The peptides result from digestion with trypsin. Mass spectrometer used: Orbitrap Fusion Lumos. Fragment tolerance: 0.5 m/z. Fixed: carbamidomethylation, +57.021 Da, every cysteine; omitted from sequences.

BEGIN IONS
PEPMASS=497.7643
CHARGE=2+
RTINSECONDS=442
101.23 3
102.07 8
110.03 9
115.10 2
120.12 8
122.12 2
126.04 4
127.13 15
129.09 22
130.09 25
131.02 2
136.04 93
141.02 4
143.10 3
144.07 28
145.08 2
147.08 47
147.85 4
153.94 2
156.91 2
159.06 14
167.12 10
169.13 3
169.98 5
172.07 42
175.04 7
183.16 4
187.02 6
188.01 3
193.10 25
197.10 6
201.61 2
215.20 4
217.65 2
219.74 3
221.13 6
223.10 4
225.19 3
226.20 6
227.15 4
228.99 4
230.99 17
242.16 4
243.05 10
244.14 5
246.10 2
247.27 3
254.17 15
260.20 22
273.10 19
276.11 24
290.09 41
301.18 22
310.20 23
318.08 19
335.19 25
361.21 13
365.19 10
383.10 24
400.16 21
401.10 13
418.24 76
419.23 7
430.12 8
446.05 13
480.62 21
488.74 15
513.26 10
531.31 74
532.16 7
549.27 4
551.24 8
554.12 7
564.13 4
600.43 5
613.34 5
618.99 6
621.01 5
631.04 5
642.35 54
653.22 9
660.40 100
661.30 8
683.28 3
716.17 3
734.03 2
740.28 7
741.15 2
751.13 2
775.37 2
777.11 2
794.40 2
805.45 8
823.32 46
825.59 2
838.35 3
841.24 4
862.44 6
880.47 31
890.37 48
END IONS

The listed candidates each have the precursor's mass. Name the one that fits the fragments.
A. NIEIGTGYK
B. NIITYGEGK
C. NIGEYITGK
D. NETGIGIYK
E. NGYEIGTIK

The answer is E.

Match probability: 99%
Assigned peaks: y1 +K (147.08); y2 +I (260.20); y3 +T (361.21); y4 +G (418.24); y5 +I (531.31); y6 +E (660.40); y7 +Y (823.32); y8 +G (880.47); b2 +NG (172.07); b3 +Y (335.19); y1-18 (129.09); y1-17 (130.09); y2-18 (242.16); y7-18 (805.45); y8-18 (862.44); b2-18 (153.94); b3-17 (318.08); a2 (144.07); a5 (549.27); precursor-18(2+) (488.74); imm Y (136.04); y4 13C (419.23); y5 13C (532.16); y6 13C (661.30)